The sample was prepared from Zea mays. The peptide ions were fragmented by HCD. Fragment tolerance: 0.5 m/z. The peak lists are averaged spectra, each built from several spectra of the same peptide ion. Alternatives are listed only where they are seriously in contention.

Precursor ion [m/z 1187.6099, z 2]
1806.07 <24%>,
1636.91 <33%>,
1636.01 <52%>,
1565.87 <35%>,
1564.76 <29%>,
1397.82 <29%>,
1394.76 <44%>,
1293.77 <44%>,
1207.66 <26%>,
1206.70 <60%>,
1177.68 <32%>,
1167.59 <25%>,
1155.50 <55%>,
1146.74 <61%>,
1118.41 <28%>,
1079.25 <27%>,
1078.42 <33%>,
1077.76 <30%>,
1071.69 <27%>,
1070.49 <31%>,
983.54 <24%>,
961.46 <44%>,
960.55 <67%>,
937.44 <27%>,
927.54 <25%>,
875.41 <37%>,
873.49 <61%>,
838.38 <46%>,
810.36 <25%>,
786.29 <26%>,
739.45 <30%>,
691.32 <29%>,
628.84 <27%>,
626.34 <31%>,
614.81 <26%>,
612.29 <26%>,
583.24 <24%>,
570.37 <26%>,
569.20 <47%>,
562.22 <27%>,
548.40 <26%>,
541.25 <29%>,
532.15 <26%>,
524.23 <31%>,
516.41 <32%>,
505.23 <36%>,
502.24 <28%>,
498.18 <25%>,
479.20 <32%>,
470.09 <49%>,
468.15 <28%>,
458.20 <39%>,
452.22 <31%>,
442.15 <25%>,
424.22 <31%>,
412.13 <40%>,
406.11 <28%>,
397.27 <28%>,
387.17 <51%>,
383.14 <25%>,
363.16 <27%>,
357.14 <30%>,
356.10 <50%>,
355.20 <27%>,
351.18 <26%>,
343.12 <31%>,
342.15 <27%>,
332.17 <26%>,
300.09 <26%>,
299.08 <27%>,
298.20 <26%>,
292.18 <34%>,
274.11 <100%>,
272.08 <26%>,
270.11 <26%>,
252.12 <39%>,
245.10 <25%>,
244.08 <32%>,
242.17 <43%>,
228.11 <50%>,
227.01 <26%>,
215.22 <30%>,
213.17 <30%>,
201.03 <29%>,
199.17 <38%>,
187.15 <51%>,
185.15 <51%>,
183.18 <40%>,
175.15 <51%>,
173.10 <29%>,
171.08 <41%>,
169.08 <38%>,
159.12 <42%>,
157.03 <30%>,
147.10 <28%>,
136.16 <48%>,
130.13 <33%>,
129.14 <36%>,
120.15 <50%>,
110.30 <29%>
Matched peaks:
175.15,y1 +R
873.49,y7
960.55,y8 +S
1146.74,y9 +W
1293.77,y10 +F
1394.76,y11 +T
1564.76,y13 +GL
1636.01,y14 +A
1806.07,y16 +GL
356.10,b3 +AM(+15.99)H
470.09,b4 +N
569.20,b5 +V
626.34,b6 +G
739.45,b7 +L
810.36,b8 +A
614.81,b12^2
157.03,y1-H2O
201.03,b2-H2O
452.22,b4-H2O
1397.82,b13-NH3
442.15,a4
541.25,a5
110.30,immonium H
120.15,immonium F
159.12,immonium W
961.46,y8 iso1
1636.91,y14 iso1
Best hit: AM(+15.99)HNVGLAGLTFWSPNINIFR
Confidence: firm, 99%
PTMs: oxidation on M2
Formula: C109H164N30O28S
Backbone bonds with an ion: 12 of 20
Stretches of unproven order: A1-H3, G9-L10, P15-F20